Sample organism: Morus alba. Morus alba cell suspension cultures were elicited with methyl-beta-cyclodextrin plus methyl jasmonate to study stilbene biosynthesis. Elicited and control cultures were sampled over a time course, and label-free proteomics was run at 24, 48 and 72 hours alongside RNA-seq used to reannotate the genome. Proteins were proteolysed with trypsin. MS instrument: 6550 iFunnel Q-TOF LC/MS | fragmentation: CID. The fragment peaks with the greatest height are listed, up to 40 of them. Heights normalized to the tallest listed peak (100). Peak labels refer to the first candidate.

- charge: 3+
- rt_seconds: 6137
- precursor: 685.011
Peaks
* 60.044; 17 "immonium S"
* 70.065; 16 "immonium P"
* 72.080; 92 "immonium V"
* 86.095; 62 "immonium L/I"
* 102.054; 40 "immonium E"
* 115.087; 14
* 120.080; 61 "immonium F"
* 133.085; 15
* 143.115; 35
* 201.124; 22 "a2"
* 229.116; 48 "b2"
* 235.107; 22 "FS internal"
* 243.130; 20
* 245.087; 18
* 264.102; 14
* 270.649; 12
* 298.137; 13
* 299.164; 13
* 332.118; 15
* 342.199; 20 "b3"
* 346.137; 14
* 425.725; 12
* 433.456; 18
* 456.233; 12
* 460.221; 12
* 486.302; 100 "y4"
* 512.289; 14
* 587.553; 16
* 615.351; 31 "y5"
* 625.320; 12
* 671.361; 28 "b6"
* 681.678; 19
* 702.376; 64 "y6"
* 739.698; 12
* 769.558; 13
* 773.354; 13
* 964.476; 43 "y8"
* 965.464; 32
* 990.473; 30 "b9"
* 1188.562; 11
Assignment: VEIESLFDGVDFSEPLTR
Match probability: 0.90
Also possible: n/a
Mods: none
Molecular formula: C92H141N21O32
Theoretical neutral mass: 2052.0052 Da
Explained intensity: 65%
Bond coverage: 8 of 17
Protein: Luminal-binding protein 5 (L484_007819, W9RWI9)
Location: 314-331